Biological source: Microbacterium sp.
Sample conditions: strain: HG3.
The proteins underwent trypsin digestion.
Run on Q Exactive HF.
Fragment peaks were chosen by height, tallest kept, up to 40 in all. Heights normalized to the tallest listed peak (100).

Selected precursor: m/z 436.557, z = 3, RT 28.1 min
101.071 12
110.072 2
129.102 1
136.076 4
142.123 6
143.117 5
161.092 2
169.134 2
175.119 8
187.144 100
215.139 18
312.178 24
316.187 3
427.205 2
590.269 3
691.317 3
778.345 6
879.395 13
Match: TITLTSTYDHR
Estimated confidence: very high, 99%
Elemental formula: C56H90N16O20
Intensity explained: 87%
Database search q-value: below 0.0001
Observed mass: 1306.649 Da
Order not shown by the fragments: T1-I2
Peak identities: 175.119 y1, 312.178 y2, 427.205 y3, 590.269 y4, 691.317 y5, 778.345 y6, 879.395 y7, 215.139 b2, 316.187 b3, 187.144 a2, 110.072 imm. H, 136.076 imm. Y